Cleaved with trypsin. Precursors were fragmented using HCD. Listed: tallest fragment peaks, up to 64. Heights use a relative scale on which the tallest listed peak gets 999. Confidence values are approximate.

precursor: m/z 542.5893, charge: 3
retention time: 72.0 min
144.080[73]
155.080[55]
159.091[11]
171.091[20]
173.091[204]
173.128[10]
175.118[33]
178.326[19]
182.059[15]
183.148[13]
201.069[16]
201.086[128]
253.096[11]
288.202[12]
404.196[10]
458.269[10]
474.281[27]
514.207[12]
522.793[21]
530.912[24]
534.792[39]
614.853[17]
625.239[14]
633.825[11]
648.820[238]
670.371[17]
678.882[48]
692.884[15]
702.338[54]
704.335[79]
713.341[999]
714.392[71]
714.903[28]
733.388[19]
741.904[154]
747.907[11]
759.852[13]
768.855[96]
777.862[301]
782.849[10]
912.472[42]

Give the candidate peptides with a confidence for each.
AEEC(+125.05)RPIC(+125.05)WLR (0.99)

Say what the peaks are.
159.091 = W immonium | 173.091 = a2 | 175.118 = y1 | 201.086 = b2 | 288.202 = y2 | 474.281 = y3 | 514.207 = internal EC(+125.05)R | 534.792 = y7(2+) | 648.820 = y8(2+) | 702.338 = y4 | 704.335 = y9-18(2+) | 713.341 = y9(2+) | 768.855 = y10-18(2+) | 777.862 = y10(2+) | 912.472 = y6

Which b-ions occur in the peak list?
b2.

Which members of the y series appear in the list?
y1, y2, y3, y4, y6, y7, y8, y9 and y10.

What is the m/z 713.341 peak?
The annotation at m/z 713.341 is y9(2+), which stands for the last 9 residues (ECRPICWLR), charge 2+.

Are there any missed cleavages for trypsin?
No missed cleavages.